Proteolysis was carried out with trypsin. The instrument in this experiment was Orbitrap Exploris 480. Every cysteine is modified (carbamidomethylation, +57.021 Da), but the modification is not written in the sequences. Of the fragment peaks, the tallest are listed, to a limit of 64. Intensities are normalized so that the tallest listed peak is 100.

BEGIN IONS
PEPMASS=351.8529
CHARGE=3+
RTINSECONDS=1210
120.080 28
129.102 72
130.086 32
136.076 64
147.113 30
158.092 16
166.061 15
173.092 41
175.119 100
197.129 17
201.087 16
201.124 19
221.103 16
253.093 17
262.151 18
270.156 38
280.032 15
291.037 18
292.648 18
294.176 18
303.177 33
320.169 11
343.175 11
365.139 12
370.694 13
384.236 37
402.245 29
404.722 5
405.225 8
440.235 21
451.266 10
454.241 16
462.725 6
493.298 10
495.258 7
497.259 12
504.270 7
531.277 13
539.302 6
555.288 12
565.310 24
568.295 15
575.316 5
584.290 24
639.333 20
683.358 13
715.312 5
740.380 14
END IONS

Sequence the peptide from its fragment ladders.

The precursor's neutral mass is 1052.537 Da, given m/z 351.8529 and charge 3+.

y series | from C-terminus | start H2O + H+ (19.018):
y1 175.119: +156.101 = R
y2 303.177: +128.058 = Q
y3 440.235: +137.058 = H
y4 568.295: +128.060 = Q
y5 639.333: +71.038 = A
y6 740.380: +101.047 = T
Delta mass, final y ion to intact peptide (MH+): 313.16 = a gap (residues unknown)

From these steps alone: [gap 313.16]TAQHQR.

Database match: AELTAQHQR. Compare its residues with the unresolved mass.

313.16: AEL, 313.164 by calculation
Peptide mass: 1052.536 Da (calculated).

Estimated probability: 99%
Fragment matches: 175.119 = y1, 303.177 = y2, 440.235 = y3, 568.295 = y4, 639.333 = y5, 320.169 = y5++, 740.380 = y6, 370.694 = y6++, 201.087 = b2, 158.092 = y1-NH3, 173.092 = a2